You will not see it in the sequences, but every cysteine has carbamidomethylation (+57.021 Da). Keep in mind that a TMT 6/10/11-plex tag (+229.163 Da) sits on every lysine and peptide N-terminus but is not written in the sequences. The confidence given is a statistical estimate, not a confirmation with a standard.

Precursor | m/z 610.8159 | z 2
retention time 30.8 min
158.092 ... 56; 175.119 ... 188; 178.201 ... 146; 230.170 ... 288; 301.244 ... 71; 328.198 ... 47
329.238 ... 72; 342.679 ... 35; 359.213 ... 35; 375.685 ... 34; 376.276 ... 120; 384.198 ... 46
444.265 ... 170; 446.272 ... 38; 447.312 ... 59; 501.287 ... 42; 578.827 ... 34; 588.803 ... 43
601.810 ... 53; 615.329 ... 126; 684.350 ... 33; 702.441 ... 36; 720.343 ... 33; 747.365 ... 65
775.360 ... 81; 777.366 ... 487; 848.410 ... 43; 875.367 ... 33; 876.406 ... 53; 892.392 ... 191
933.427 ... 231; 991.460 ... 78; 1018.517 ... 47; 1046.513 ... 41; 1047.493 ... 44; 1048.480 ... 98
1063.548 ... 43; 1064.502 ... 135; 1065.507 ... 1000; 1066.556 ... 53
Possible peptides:
  VDGNCTGLR | 99%
Modified residues: only the fixed ones
Elemental formula: C46[13C]4H86N15[15N]O17S
Monoisotopic mass: 1219.6182 Da
Cleavages seen: 8 of 8
Neutral mass: 1219.617 Da
Matched peaks:
158.092 ... 56 (y1-NH3); 175.119 ... 188 (y1); 178.201 ... 146 (?); 230.170 ... 288 (whole tag); 301.244 ... 71 (a1); 328.198 ... 47 (y3-NH3)
329.238 ... 72 (b1); 342.679 ... 35 (?); 359.213 ... 35 (?); 375.685 ... 34 (?); 376.276 ... 120 (?); 384.198 ... 46 (?)
444.265 ... 170 (b2); 446.272 ... 38 (y4); 447.312 ... 59 (?); 501.287 ... 42 (b3); 578.827 ... 34 (?); 588.803 ... 43 (?)
601.810 ... 53 (p-H2O(2+)); 615.329 ... 126 (b4); 684.350 ... 33 (?); 702.441 ... 36 (?); 720.343 ... 33 (y6); 747.365 ... 65 (a5)
775.360 ... 81 (b5); 777.366 ... 487 (y7); 848.410 ... 43 (a6); 875.367 ... 33 (y8-NH3); 876.406 ... 53 (b6); 892.392 ... 191 (y8)
933.427 ... 231 (b7); 991.460 ... 78 (?); 1018.517 ... 47 (a8); 1046.513 ... 41 (b8); 1047.493 ... 44 (?); 1048.480 ... 98 (?)
1063.548 ... 43 (?); 1064.502 ... 135 (?); 1065.507 ... 1000 (?); 1066.556 ... 53 (?)

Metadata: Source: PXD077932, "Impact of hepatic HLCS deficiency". Sample origin: Mus musculus. enzyme=trypsin. Spectra were acquired by HCD fragmentation; the instrument was Orbitrap Fusion Lumos.